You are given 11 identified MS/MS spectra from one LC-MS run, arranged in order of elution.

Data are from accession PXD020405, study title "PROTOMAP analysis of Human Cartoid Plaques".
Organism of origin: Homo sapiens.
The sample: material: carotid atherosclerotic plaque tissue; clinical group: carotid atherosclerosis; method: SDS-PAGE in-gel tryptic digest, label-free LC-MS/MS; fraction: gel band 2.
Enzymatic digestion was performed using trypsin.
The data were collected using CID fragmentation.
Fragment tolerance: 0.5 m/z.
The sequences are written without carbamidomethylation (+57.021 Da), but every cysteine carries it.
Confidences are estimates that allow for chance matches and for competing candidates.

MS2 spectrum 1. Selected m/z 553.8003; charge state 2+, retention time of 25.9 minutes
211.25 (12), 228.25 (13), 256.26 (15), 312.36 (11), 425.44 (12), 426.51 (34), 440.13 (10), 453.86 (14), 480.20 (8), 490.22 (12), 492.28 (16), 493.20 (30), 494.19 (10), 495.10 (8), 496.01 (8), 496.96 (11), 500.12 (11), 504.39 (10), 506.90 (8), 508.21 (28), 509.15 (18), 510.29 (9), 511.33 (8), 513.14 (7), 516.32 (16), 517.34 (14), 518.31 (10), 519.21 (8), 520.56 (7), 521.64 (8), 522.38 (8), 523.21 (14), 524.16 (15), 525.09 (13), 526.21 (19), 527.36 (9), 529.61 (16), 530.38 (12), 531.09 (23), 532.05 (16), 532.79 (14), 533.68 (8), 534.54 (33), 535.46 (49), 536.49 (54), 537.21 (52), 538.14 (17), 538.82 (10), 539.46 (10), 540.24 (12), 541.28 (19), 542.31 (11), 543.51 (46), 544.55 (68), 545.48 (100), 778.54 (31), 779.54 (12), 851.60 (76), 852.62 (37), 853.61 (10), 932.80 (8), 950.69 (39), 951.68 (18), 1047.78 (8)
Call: RVPPPCAPGR
Match probability: 90%
Close rivals: -
Chemical formula: C47H79N17O12S
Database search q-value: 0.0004
Precursor neutral mass: 1105.586 Da
Fragment ions: 228.25 a2 | 256.26 b2 | 312.36 y3-NH3 | 426.51 y8^2 | 544.55 parent-H2O^2 | 778.54 b7 | 779.54 b7 isotope | 851.60 y8 | 852.62 y8 isotope | 932.80 b9 | 950.69 y9 | 951.68 y9 isotope

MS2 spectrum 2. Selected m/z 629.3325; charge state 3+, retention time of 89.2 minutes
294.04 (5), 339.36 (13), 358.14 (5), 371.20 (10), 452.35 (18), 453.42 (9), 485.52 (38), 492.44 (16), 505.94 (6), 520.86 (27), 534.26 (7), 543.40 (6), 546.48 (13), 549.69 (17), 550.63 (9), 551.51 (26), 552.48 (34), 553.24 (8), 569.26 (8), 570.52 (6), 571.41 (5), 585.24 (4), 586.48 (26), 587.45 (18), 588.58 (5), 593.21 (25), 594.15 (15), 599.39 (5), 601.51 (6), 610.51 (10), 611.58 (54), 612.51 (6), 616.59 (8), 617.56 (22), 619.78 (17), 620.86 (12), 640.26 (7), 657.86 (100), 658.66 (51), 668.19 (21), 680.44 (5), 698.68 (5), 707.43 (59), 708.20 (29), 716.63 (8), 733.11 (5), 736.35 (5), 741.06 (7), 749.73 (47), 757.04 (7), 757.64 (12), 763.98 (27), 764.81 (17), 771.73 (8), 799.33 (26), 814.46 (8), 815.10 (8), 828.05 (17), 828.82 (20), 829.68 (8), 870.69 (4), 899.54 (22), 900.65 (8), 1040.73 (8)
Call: ECVYIHDPTGLNVLKK
Match probability: 99%
Close rivals: -
Chemical formula: C84H136N22O25S
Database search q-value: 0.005
Precursor neutral mass: 1884.976 Da
Fragment ions: 371.20 b3-H2O or y3-NH3 | 485.52 y9^2 | 552.48 b4 | 586.48 y15^3 or b10^2 | 601.51 y5 | 611.58 y11^2 | 668.19 y12^2 | 749.73 y13^2 or b13^2 | 799.33 y14^2

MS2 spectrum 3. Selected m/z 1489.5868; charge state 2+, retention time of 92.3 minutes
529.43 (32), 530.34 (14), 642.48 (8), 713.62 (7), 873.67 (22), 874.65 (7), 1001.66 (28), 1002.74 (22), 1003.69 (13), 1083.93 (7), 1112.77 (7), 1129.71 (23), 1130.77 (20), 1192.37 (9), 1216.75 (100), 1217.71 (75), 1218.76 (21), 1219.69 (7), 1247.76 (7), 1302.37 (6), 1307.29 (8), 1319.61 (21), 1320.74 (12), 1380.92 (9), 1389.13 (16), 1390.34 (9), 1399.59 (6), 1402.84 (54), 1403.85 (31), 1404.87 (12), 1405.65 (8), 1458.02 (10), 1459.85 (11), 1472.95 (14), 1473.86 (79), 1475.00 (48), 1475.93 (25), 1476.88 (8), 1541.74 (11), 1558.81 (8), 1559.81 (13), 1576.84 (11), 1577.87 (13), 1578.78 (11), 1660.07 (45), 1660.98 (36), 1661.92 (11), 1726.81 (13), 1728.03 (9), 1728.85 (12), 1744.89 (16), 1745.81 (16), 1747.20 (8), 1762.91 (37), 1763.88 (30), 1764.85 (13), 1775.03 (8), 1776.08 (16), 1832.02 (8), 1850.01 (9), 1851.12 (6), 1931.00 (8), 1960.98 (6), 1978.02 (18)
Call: TTYTECCCQDGEAWSQQCALCPPR
Match probability: 99%
Close rivals: -
Chemical formula: C119H180N36O44S5
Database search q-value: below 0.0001
Precursor neutral mass: 2977.159 Da
Fragment ions: 529.43 y4 | 530.34 y4 isotope | 642.48 y5 | 713.62 y6 | 873.67 y7 | 874.65 y7 isotope | 1001.66 y8 | 1002.74 y8 isotope | 1112.77 y9-NH3 | 1129.71 y9 | 1130.77 y9 isotope | 1192.37 y19^2 | 1216.75 y10 | 1217.71 y10 isotope | 1247.76 y20-H2O^2 | 1307.29 y21^2 | 1319.61 b10 | 1320.74 b10 isotope | 1402.84 y11 | 1403.85 y11 isotope | 1473.86 y12 | 1475.00 y12 isotope | 1558.81 b13-H2O | 1576.84 b13 | 1577.87 b13 isotope | 1660.07 y14 | 1660.98 y14 isotope | 1762.91 b14 | 1763.88 b14 isotope | 1775.03 y15 | 1960.98 b16-NH3 | 1978.02 b16

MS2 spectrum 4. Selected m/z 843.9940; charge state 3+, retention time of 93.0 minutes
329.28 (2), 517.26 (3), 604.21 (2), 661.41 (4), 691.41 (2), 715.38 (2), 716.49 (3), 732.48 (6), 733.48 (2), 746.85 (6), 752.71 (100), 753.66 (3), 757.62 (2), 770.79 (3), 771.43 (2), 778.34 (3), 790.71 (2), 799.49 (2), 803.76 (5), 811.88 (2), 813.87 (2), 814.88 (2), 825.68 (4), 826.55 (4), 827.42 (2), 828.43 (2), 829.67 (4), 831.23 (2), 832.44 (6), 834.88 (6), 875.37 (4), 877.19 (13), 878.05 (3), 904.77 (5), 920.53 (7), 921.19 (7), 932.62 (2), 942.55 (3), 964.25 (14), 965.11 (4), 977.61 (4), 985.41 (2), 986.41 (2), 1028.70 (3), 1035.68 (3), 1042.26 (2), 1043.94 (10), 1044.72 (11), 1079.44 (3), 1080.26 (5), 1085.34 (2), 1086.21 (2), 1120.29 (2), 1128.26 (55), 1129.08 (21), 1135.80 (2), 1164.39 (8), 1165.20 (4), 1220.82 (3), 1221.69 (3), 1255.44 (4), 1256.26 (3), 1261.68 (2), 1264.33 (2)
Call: CDPACSSPACLYDNFDCHAGGR
Match probability: 90%
Close rivals: -
Chemical formula: C101H148N32O37S4
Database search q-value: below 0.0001
Precursor neutral mass: 2528.960 Da
Fragment ions: 604.21 b5 | 752.71 y20^3 | 778.34 b7 | 875.37 b8 | 877.19 y15^2 | 920.53 y16^2 | 964.25 y17^2 | 1043.94 y18^2 | 1079.44 y19^2 | 1128.26 y20^2

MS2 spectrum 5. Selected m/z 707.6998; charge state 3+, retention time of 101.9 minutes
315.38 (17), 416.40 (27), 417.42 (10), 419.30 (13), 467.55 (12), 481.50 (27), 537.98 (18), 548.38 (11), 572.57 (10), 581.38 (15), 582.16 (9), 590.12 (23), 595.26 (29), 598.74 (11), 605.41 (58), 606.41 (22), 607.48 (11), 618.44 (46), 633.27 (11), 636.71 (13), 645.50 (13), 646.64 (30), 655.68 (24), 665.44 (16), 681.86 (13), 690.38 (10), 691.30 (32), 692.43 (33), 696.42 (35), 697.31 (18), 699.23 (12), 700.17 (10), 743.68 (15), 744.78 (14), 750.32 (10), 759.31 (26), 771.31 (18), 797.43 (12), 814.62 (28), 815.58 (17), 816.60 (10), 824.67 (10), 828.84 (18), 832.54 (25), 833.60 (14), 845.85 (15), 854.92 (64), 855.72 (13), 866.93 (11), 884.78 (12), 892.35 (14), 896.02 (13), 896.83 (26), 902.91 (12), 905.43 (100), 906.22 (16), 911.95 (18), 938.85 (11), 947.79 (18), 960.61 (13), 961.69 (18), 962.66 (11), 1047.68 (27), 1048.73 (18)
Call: (-17.03)-QLIQDKDHLSQQVGMLER
Match probability: 99%
Close rivals: -
Chemical formula: C90H149N27O30S
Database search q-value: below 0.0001
Precursor neutral mass: 2120.078 Da
Fragment ions: 537.98 b9^2 | 548.38 y4 | 581.38 b5 or b10^2 | 605.41 y5 | 606.41 y5 isotope | 645.50 b11^2 | 692.43 b6-NH3 | 759.31 b13^2 | 771.31 y13^2 | 828.84 y14^2 | 832.54 y7 | 833.60 y7 isotope | 960.61 y8 | 961.69 b8 | 962.66 b8 isotope | 1047.68 y9 | 1048.73 y9 isotope

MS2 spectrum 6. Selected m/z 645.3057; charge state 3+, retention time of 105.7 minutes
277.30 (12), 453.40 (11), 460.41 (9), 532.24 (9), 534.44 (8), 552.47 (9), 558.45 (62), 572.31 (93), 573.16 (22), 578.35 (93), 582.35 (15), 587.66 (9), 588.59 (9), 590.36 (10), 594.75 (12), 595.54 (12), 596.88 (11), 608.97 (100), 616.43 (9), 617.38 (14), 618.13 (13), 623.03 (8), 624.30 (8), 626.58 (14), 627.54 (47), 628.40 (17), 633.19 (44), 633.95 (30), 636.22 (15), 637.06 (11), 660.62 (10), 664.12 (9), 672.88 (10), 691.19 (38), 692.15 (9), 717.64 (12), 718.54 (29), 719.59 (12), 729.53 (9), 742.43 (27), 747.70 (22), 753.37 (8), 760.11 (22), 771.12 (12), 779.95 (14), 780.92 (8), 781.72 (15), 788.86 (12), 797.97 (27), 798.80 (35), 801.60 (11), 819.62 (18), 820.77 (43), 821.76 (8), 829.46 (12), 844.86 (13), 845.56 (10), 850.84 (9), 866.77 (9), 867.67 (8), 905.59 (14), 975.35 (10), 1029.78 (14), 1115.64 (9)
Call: FEVTLQTPLYCSM(+15.99)NSK
Match probability: 99%
Close rivals: -
Chemical formula: C84H132N20O28S2
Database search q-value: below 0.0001
Precursor neutral mass: 1932.895 Da
Fragment ions: 277.30 b2 | 453.40 y7^2 | 558.45 y9^2 | 582.35 y5 | 596.88 b10^2 | 608.97 y10^2 | 672.88 y11^2 | 718.54 b6 | 719.59 b6 isotope | 729.53 y12^2 | 742.43 y6 | 779.95 y13^2 | 801.60 b7-H2O | 819.62 b7 | 820.77 y14-H2O^2 | 829.46 y14^2 | 905.59 y7 | 1029.78 b9 | 1115.64 y9

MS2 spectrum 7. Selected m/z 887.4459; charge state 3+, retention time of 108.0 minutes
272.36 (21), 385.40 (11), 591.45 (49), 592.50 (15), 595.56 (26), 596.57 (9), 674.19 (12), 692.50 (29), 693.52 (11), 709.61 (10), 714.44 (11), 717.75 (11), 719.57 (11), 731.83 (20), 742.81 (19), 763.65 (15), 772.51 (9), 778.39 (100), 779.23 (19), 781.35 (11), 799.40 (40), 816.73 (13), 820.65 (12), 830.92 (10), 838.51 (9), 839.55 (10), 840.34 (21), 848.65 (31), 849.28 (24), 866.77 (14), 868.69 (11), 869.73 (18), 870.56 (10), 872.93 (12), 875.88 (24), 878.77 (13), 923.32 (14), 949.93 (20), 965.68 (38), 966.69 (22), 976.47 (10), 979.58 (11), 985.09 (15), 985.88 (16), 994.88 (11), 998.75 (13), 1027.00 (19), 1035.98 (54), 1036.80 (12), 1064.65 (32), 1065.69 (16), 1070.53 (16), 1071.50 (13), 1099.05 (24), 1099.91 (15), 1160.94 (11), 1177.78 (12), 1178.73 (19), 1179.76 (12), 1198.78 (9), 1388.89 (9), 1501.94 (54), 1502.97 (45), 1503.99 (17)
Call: VKASTEAEPEVDNLLVSDATPDGFR
Match probability: 90%
Close rivals: -
Chemical formula: C114H182N30O43
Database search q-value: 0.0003
Precursor neutral mass: 2659.316 Da
Fragment ions: 591.45 y5 | 592.50 y5 isotope | 692.50 y6 | 693.52 y6 isotope | 742.81 b14^2 | 763.65 y7 | 799.40 b15^2 | 816.73 b8 | 839.55 b16-H2O^2 | 848.65 b16^2 | 878.77 y8 | 923.32 y17^2 | 949.93 b18^2 | 965.68 y9 | 966.69 y9 isotope | 985.09 b19^2 | 1035.98 b20^2 | 1064.65 y10 | 1065.69 y10 isotope | 1177.78 y11

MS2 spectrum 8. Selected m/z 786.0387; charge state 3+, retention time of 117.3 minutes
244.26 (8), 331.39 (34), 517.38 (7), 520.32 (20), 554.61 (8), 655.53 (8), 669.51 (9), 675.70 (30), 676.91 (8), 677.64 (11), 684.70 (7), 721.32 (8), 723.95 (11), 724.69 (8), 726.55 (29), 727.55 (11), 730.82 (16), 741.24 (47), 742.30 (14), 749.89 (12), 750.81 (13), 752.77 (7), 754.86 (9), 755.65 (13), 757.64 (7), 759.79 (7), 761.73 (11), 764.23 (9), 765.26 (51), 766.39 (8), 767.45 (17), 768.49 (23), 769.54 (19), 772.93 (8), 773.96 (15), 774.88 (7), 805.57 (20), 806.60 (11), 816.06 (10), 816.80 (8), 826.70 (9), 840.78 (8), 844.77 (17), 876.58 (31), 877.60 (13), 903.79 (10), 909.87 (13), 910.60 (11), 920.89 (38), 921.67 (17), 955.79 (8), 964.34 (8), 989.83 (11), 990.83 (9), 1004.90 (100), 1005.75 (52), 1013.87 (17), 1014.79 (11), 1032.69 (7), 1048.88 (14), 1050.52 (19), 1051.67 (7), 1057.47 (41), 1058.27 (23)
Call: APNPCWPSPCSLLAQCSVSPK
Match probability: 99%
Close rivals: -
Chemical formula: C101H158N28O31S3
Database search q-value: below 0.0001
Precursor neutral mass: 2355.094 Da
Fragment ions: 244.26 y2 | 331.39 y3 | 517.38 y5 | 675.70 y12^2 or b12-H2O^2 | 677.64 y6 | 684.70 b12^2 | 723.95 y13^2 | 726.55 b6 | 727.55 b6 isotope | 741.24 b13^2 | 767.45 y14^2 or b14-H2O^2 | 805.57 y7 | 806.60 y7 isotope | 816.06 y15^2 | 840.78 b15^2 | 876.58 y8 | 877.60 y8 isotope | 910.60 b8 | 920.89 b16^2 | 964.34 b17^2 | 1004.90 b18-H2O^2 | 1013.87 b18^2

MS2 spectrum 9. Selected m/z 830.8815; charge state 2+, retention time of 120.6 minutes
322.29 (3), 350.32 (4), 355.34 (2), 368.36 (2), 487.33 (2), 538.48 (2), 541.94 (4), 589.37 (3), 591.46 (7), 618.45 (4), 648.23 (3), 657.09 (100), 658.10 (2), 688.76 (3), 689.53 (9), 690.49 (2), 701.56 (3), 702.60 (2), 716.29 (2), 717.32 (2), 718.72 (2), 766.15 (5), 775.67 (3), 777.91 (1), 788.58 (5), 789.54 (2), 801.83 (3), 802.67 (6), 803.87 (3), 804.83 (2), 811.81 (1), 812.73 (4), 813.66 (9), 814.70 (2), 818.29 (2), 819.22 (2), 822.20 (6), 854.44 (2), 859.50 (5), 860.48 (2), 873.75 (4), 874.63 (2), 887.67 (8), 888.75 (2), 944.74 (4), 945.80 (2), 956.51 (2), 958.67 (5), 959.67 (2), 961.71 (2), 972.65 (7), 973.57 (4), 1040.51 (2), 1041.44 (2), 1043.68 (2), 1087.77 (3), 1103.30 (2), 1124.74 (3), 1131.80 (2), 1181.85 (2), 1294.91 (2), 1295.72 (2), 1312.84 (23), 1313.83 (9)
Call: (-17.03)-QCSSLQTAIADAEQR
Match probability: 90%
Close rivals: -
Chemical formula: C66H109N21O27S
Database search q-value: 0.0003
Precursor neutral mass: 1659.748 Da
Fragment ions: 618.45 y5 | 689.53 y6 | 690.49 y6 isotope | 775.67 y14^2 | 788.58 b7 | 789.54 b7 isotope | 802.67 y7 | 822.20 parent-H2O^2 | 859.50 b8 | 860.48 b8 isotope | 873.75 y8 | 874.63 y8 isotope | 972.65 b9 | 973.57 b9 isotope | 1043.68 b10

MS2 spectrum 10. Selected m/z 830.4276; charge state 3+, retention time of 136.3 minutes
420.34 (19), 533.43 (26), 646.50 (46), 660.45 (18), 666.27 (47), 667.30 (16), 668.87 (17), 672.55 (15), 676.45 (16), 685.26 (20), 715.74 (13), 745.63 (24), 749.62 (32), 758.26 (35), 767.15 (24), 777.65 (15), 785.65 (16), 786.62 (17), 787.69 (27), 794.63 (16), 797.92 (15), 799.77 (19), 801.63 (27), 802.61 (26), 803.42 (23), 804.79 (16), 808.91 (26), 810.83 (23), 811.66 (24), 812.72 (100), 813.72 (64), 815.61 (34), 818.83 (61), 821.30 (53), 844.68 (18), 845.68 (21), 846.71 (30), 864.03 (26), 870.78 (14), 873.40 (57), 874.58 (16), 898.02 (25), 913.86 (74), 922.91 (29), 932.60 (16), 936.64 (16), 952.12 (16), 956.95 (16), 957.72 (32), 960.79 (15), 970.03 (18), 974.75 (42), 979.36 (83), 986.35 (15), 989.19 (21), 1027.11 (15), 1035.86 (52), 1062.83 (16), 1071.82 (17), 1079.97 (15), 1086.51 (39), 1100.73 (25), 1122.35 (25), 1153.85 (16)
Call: VTFFGGSSSSPVNTFQTVLITDGK
Match probability: 90%
Close rivals: -
Chemical formula: C112H173N27O37
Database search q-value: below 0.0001
Precursor neutral mass: 2488.261 Da
Fragment ions: 420.34 y4 | 533.43 y5 | 646.50 y6 | 685.26 b14^2 | 745.63 y7 | 749.62 b15-H2O^2 | 758.26 y14-H2O^2 or b15^2 | 767.15 y14^2 | 810.83 y15^2 | 846.71 y8 | 873.40 b17^2 | 913.86 b18-H2O^2 | 922.91 b18^2 | 957.72 b10 or y9-NH3 | 974.75 y9 | 979.36 b19^2 | 1035.86 b20^2 | 1071.82 y21^2 | 1086.51 b21^2

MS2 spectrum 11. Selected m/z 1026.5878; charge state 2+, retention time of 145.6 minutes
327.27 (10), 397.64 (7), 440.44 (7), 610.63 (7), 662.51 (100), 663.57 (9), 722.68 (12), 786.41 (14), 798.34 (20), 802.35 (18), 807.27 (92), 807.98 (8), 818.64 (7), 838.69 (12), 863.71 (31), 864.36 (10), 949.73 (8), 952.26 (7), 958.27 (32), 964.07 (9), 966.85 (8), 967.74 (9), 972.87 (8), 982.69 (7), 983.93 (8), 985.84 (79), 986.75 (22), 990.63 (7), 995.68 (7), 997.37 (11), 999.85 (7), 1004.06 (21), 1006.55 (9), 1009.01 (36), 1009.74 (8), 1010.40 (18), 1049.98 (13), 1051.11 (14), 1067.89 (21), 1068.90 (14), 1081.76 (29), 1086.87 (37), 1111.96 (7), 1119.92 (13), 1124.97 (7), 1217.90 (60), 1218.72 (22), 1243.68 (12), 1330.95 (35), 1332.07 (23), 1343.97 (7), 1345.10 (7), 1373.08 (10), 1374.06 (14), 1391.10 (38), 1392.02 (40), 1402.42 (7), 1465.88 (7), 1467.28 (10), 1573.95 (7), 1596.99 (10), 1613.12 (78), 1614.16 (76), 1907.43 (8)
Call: VNIIPNALMTPLIPSSMIK
Match probability: 90%
Close rivals: -
Chemical formula: C93H162N22O25S2
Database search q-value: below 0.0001
Precursor neutral mass: 2051.161 Da
Fragment ions: 440.44 b4 | 662.51 y6 | 663.57 y6 isotope | 722.68 b7 | 798.34 y15-H2O^2 | 807.27 y15^2 | 818.64 b8-NH3 | 863.71 y16^2 | 949.73 b9-NH3 | 966.85 b9 | 967.74 y9-H2O | 985.84 y9 | 986.75 y9 isotope | 1067.89 b10 | 1068.90 b10 isotope | 1086.87 y10 | 1217.90 y11 | 1218.72 y11 isotope | 1330.95 y12 | 1332.07 y12 isotope | 1373.08 b13-H2O | 1374.06 b13-NH3 | 1391.10 b13 | 1392.02 b13 isotope | 1613.12 y15 | 1614.16 y15 isotope